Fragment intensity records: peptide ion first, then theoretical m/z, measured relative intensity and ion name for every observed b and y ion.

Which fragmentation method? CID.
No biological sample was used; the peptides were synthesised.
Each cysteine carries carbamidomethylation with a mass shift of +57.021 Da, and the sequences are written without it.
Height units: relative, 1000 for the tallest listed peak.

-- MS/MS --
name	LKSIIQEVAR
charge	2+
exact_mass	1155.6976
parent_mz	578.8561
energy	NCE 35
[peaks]
(175.12 9) "y1"
(242.19 157) "b2"
(246.16 24) "y2"
(278.20 1) "b5++"
(301.67 1) "y5++"
(329.22 44) "b3"
(342.23 1) "b6++"
(345.22 41) "y3"
(358.21 10) "y6++"
(406.75 5) "b7++"
(442.30 65) "b4"
(456.28 5) "b8++"
(458.27 3) "y8++"
(474.27 66) "y4"
(522.31 174) "y9++"
(555.39 65) "b5"
(602.33 188) "y5"
(683.45 25) "b6"
(715.41 287) "y6"
(812.49 25) "b7"
(828.49 195) "y7"
(911.56 31) "b8"
(915.53 1000) "y8"
(982.59 34) "b9"
(1043.62 3) "y9"

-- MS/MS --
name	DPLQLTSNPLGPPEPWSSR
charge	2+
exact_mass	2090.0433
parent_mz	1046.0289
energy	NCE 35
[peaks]
(326.17 12) "b3"
(349.18 40) "y3"
(454.23 20) "b4"
(506.75 5) "y9++"
(535.26 23) "y4"
(567.31 58) "b5"
(632.32 253) "y5"
(668.36 83) "b6"
(668.84 83) "y12++"
(712.35 4) "y13++"
(755.39 45) "b7"
(761.36 10) "y6"
(762.88 11) "y14++"
(819.42 7) "y15++"
(858.41 31) "y7"
(869.44 251) "b8"
(883.45 47) "y16++"
(939.99 42) "y17++"
(955.46 1000) "y8"
(966.49 25) "b9"
(988.52 44) "y18++"
(1012.48 594) "y9"
(1079.57 266) "b10"
(1125.57 38) "y10"
(1136.59 532) "b11"
(1222.62 680) "y11"
(1233.65 15) "b12"
(1330.70 7) "b13"
(1336.66 163) "y12"
(1423.70 140) "y13"
(1459.74 191) "b14"
(1524.74 131) "y14"
(1637.83 75) "y15"
(1742.87 65) "b16"
(1765.89 5) "y16"
(1829.91 28) "b17"
(1916.94 42) "b18"

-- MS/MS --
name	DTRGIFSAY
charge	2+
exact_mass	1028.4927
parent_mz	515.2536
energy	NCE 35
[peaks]
(182.08 346) "y1"
(215.61 11) "b4++"
(217.08 10) "b2"
(253.12 136) "y2"
(272.15 1) "b5++"
(340.15 125) "y3"
(345.68 2) "b6++"
(373.18 25) "b3"
(389.20 12) "b7++"
(424.72 268) "b8++"
(430.20 9) "b4"
(457.74 7) "y8++"
(487.22 516) "y4"
(543.29 300) "b5"
(600.30 7) "y5"
(657.32 16) "y6"
(690.36 306) "b6"
(777.39 206) "b7"
(813.43 20) "y7"
(848.43 1000) "b8"
(914.47 1) "y8"

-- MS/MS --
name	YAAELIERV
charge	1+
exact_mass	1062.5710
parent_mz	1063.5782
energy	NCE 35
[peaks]
(306.14 22) "b3"
(403.23 35) "y3"
(435.19 71) "b4"
(516.31 58) "y4"
(548.27 264) "b5"
(629.40 1000) "y5"
(661.36 160) "b6"
(758.44 46) "y6"
(790.40 69) "b7"
(829.48 81) "y7"
(900.51 49) "y8"
(946.50 719) "b8"

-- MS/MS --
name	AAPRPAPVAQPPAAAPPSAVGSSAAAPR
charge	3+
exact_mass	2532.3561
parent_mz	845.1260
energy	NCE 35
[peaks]
(240.13 1) "b3"
(243.15 1) "y5++"
(272.17 15) "y2"
(330.18 1) "y7++"
(331.19 1) "b7++"
(343.21 11) "y3"
(380.73 6) "b8++"
(396.24 11) "b4"
(408.22 29) "y9++"
(414.25 12) "y4"
(416.25 8) "b9++"
(480.27 30) "b10++"
(485.28 10) "y5"
(487.26 1) "y11++"
(493.29 7) "b5"
(528.80 42) "b11++"
(535.78 18) "y12++"
(564.33 17) "b6"
(572.32 11) "y6"
(577.33 8) "b12++"
(584.31 957) "y13++"
(612.85 51) "b13++"
(619.83 44) "y14++"
(648.36 206) "b14++"
(655.35 9) "y15++"
(659.35 12) "y7"
(661.38 17) "b7"
(683.88 1000) "b15++"
(716.37 58) "y8"
(732.41 71) "b16++"
(739.39 1) "y17++"
(760.45 25) "b8"
(780.94 5) "b17++"
(787.92 967) "y18++"
(815.44 35) "y9"
(824.45 10) "b18++"
(831.48 31) "b9"
(851.95 1) "y19++"
(859.97 37) "b19++"
(886.47 16) "y10"
(887.47 14) "y20++"
(909.50 86) "b20++"
(937.00 1) "y21++"
(938.02 23) "b21++"
(959.54 490) "b10"
(973.51 17) "y11"
(981.53 18) "b22++"
(985.53 21) "y22++"
(1025.05 19) "b23++"
(1056.59 5) "b11"
(1060.57 19) "b24++"
(1069.57 10) "y24++"
(1070.56 61) "y12"
(1096.08 62) "b25++"
(1131.60 112) "b26++"
(1147.62 1) "y25++"
(1153.65 1) "b12"
(1167.61 557) "y13"
(1180.13 1) "b27++"
(1196.15 1) "y26++"
(1224.68 7) "b13"
(1238.65 76) "y14"
(1295.72 23) "b14"
(1309.69 27) "y15"
(1366.76 255) "b15"
(1380.72 3) "y16"
(1477.78 23) "y17"
(1560.86 1) "b17"
(1574.83 15) "y18"

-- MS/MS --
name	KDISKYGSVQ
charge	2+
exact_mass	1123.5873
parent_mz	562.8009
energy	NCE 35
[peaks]
(244.13 119) "b2"
(246.14 68) "y2"
(333.18 11) "y3"
(341.18 11) "y6++"
(357.21 148) "b3"
(368.21 5) "b6++"
(384.70 4) "y7++"
(390.20 54) "y4"
(396.72 11) "b7++"
(440.23 13) "b8++"
(441.24 16) "y8++"
(444.25 81) "b4"
(489.77 142) "b9++"
(498.75 42) "y9++"
(553.26 142) "y5"
(572.34 140) "b5"
(681.36 154) "y6"
(735.40 142) "b6"
(768.39 496) "y7"
(792.43 57) "b7"
(879.46 79) "b8"
(881.47 518) "y8"
(978.53 618) "b9"
(996.50 1000) "y9"

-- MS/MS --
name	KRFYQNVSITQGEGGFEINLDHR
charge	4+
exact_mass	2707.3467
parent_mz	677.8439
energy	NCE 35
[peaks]
(199.12 4) "b4+++"
(214.11 10) "y3++"
(241.80 5) "b5+++"
(256.48 3) "y6+++"
(270.65 6) "y4++"
(279.82 6) "b6+++"
(285.20 14) "b2"
(298.17 5) "b4++"
(312.18 120) "y2"
(312.84 24) "b7+++"
(327.67 15) "y5++"
(362.20 9) "b5++"
(367.52 7) "y9+++"
(379.55 6) "b9+++"
(384.21 30) "y6++"
(413.23 13) "b10+++"
(419.22 35) "b6++"
(427.20 52) "y3"
(429.54 14) "y11+++"
(432.27 14) "b3"
(448.55 18) "y12+++"
(448.73 18) "y7++"
(455.91 19) "b11+++"
(468.76 144) "b7++"
(491.24 14) "y13+++"
(512.27 105) "b8++"
(517.94 7) "b13+++"
(522.27 39) "y8++"
(524.92 80) "y14+++"
(536.94 21) "b14+++"
(540.29 57) "y4"
(550.78 60) "y9++"
(562.61 36) "y15+++"
(568.81 183) "b9++"
(579.29 172) "y10++"
(591.62 16) "y16+++"
(595.34 34) "b4"
(619.34 123) "b10++"
(624.65 46) "y17+++"
(643.81 85) "y11++"
(647.99 57) "b17+++"
(654.33 196) "y5"
(662.66 42) "y18+++"
(672.32 10) "y12++"
(683.37 17) "b11++"
(685.68 8) "b18+++"
(705.35 10) "y19+++"
(711.88 43) "b12++"
(723.39 63) "b5"
(723.70 63) "b19+++"
(736.35 132) "y13++"
(759.70 10) "y20+++"
(767.42 108) "y6"
(776.40 95) "b13++"
(786.87 791) "y14++"
(799.73 16) "b21+++"
(804.91 33) "b14++"
(808.72 33) "y21+++"
(833.42 116) "b15++"
(837.44 54) "b6"
(843.42 281) "y15++"
(845.42 61) "b22+++"
(860.76 46) "y22+++"
(886.93 1000) "y16++"
(896.46 72) "y7"
(906.96 71) "b16++"
(936.47 108) "y17++"
(936.51 108) "b7"
(971.48 183) "b17++"
(993.49 37) "y18++"
(1023.54 21) "b8"
(1028.02 40) "b18++"
(1043.53 18) "y8"
(1057.52 3) "y19++"
(1085.04 36) "b19++"
(1100.55 12) "y9"
(1136.62 38) "b9"
(1141.58 5) "b20++"
(1157.57 34) "y10"
(1199.10 32) "b21++"
(1212.58 1) "y21++"
(1237.67 4) "b10"
(1267.62 1) "b22++"
(1286.61 3) "y11"
(1343.63 11) "y12"
(1365.73 1) "b11"
(1471.69 1) "y13"
(1551.79 1) "b13"
(1812.90 1) "b16"

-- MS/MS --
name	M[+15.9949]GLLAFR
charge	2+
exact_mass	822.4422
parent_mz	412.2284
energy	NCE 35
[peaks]
(175.12 42) "y1"
(205.06 200) "b2"
(253.66 5) "y4++"
(310.20 10) "y5++"
(318.15 649) "b3"
(322.19 185) "y2"
(338.71 1) "y6++"
(393.22 476) "y3"
(431.23 134) "b4"
(502.27 83) "b5"
(506.31 1000) "y4"
(619.39 111) "y5"
(649.34 27) "b6"
(676.41 81) "y6"

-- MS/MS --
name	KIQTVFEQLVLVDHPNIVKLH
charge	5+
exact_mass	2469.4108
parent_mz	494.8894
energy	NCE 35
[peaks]
(156.08 26) "y1"
(166.11 1) "y4+++"
(199.13 4) "y3++"
(203.81 2) "y5+++"
(236.15 25) "b4++"
(242.19 11) "b2"
(248.67 3) "y4++"
(269.16 16) "y2"
(285.68 117) "b5++"
(305.21 2) "y5++"
(319.86 4) "y8+++"
(358.20 9) "y9+++"
(359.22 31) "b6++"
(362.23 2) "y6++"
(370.24 35) "b3"
(391.22 17) "y10+++"
(397.26 7) "y3"
(410.76 19) "y7++"
(423.74 36) "b7++"
(428.92 76) "y11+++"
(471.29 215) "b4"
(479.29 95) "y8++"
(487.77 12) "b8++"
(496.32 1) "y4"
(499.64 32) "y13+++"
(536.80 265) "y9++"
(542.32 69) "y14+++"
(544.31 68) "b9++"
(550.98 12) "b14+++"
(570.36 215) "b5"
(585.34 197) "y15+++"
(586.33 201) "y10++"
(593.85 12) "b10++"
(621.34 18) "b16+++"
(634.36 1000) "y16+++"
(642.87 186) "y11++"
(650.39 11) "b11++"
(667.38 22) "y17+++"
(692.41 61) "y12++"
(701.07 7) "y18+++"
(717.43 39) "b6"
(723.45 4) "y6"
(748.95 18) "y13++"
(757.43 36) "b13++"
(772.45 2) "b20+++"
(781.45 1) "y20+++"
(812.98 47) "y14++"
(820.50 3) "y7"
(846.47 10) "b7"
(874.49 2) "b15++"
(877.50 3) "y15++"
(931.51 1) "b16++"
(951.04 1) "y16++"
(957.56 2) "y8"
(974.53 5) "b8"
(988.05 1) "b17++"
(1000.57 1) "y17++"
(1051.09 1) "y18++"
(1087.61 1) "b9"
(1101.64 1) "b19++"

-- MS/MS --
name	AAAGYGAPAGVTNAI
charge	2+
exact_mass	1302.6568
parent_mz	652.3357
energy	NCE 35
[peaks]
(203.14 15) "y2"
(214.12 13) "b3"
(271.14 18) "b4"
(317.18 23) "y3"
(418.23 205) "y4"
(434.20 142) "b5"
(491.22 62) "b6"
(517.30 35) "y5"
(562.26 624) "b7"
(574.32 83) "y6"
(645.36 3) "y7"
(659.31 4) "b8"
(730.35 103) "b9"
(742.41 1000) "y8"
(787.37 22) "b10"
(813.45 71) "y9"
(870.47 191) "y10"
(886.44 437) "b11"
(987.49 76) "b12"
(1033.53 27) "y11"
(1090.55 72) "y12"
(1101.53 81) "b13"
(1161.59 1) "y13"
(1172.57 86) "b14"

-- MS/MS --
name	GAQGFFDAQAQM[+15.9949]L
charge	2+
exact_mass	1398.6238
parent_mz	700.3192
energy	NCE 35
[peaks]
(257.12 37) "b3"
(279.14 291) "y2"
(314.15 59) "b4"
(407.20 196) "y3"
(461.21 520) "b5"
(478.23 587) "y4"
(606.29 496) "y5"
(608.28 639) "b6"
(677.33 720) "y6"
(723.31 251) "b7"
(792.36 721) "y7"
(794.35 474) "b8"
(922.41 928) "b9"
(939.42 1000) "y8"
(993.44 318) "b10"
(1086.49 97) "y9"
(1121.50 474) "b11"
(1143.51 200) "y10"
(1268.54 45) "b12"
(1271.57 7) "y11"

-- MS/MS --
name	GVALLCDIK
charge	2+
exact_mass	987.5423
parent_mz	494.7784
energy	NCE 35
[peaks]
(147.11 51) "y1"
(157.10 143) "b2"
(228.13 323) "b3"
(260.20 221) "y2"
(268.13 3) "y4++"
(324.67 14) "y5++"
(341.22 383) "b4"
(375.22 131) "y3"
(381.21 50) "y6++"
(416.73 729) "y7++"
(454.30 499) "b5"
(466.27 236) "y8++"
(535.25 734) "y4"
(614.33 148) "b6"
(648.34 1000) "y5"
(729.36 136) "b7"
(761.42 499) "y6"
(832.46 963) "y7"
(842.44 342) "b8"
(931.53 2) "y8"

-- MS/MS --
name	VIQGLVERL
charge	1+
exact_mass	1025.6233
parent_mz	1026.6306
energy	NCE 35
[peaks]
(288.20 115) "y2"
(341.22 71) "b3"
(398.24 190) "b4"
(417.25 56) "y3"
(511.32 383) "b5"
(516.31 31) "y4"
(610.39 203) "b6"
(629.40 38) "y5"
(686.42 157) "y6"
(739.43 155) "b7"
(814.48 176) "y7"
(895.54 1000) "b8"
(927.56 84) "y8"